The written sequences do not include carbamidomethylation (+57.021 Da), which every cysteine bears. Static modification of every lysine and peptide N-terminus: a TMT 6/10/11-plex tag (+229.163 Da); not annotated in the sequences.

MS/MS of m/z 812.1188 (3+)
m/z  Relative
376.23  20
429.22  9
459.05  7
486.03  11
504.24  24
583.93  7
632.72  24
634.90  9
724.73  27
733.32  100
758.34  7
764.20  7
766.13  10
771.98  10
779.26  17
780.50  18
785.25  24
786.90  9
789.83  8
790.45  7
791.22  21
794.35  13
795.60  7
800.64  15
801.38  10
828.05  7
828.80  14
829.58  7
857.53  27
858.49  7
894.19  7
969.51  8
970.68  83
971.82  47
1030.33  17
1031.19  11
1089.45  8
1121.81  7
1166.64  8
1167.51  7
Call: ISVN[+0.9840]NVLPVFDNLM[+15.9949]QQK
Estimated probability: 0.50
Alternative assignments: ISVNN[+0.9840]VLPVFDNLM[+15.9949]QQK, probability 0.45
Neutral mass: 2433.335 Da
Marked peaks (top candidate):
376.23 y1
504.24 y2
583.93 b9++
634.90 y8++
733.32 y10++
758.34 b5
771.98 b12++
779.26 y4
780.50 y11-H2O++
789.83 y11++
828.80 b13++
857.53 b6
858.49 b6 isotope
970.68 b7
971.82 b7 isotope
1030.33 b16++
1121.81 y7
1166.64 b9
1167.51 b9 isotope

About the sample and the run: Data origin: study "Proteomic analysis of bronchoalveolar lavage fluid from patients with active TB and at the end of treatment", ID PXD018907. Source organism: Homo sapiens. Recorded for this sample: material: bronchoalveolar lavage fluid supernatant; mixed groups: active TB pretreatment and end of treatment in one TMT set; extract: albumin and IgG depleted, C18 StageTip fractionated peptides; fraction: fraction 8. The proteins were cleaved with trypsin. Mass spectrometer: Orbitrap Fusion Lumos. Fragmentation method: CID. Expect fragment mass errors of up to 0.5 m/z.